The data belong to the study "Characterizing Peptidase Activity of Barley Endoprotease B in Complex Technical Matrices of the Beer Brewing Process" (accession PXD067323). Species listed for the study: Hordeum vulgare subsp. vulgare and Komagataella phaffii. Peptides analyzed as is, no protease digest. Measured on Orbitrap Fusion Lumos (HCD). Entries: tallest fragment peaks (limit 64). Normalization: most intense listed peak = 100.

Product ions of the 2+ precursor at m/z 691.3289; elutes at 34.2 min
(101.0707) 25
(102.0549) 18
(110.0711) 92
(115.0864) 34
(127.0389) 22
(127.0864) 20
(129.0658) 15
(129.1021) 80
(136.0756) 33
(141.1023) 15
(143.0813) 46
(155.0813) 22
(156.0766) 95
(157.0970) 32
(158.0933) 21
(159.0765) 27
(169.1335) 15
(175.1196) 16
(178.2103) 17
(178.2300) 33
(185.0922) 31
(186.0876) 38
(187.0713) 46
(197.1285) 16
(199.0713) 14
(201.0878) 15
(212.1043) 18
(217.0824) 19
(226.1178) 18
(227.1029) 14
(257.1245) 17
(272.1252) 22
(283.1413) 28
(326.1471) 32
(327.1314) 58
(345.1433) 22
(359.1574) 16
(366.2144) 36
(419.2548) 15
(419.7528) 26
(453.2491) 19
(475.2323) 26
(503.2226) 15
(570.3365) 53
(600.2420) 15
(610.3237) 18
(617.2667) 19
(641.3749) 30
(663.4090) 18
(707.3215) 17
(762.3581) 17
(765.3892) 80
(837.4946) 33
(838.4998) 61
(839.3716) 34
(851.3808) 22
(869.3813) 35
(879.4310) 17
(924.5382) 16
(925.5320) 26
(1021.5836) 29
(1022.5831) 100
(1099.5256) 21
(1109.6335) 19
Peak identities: [(156.0766, "y1 +H"), (366.2144, "y3 +PL"), (453.2491, "y4 +S"), (765.3892, "y8"), (879.4310, "y9 +N"), (1099.5256, "y11 +GY"), (155.0813, "b2 +PG"), (283.1413, "b3 +Q"), (503.2226, "b5 +GY"), (617.2667, "b6 +N"), (600.2420, "b6-NH3"), (127.0864, "a2"), (475.2323, "a5"), (212.1043, "int PGG"), (326.1471, "int NPGG"), (101.0707, "immonium Q"), (110.0711, "immonium H"), (136.0756, "immonium Y")]
Likeliest peptide: PGQGYNPGGTSPLH (confidence 0.99)
Formula: C60H88N18O20
Mass error: +0.7 ppm
Explained intensity: 32%
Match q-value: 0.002
Neutral mass: 1380.643 Da
Order not shown by the fragments: P1-G2, G4-Y5, P7-T10, P12-L13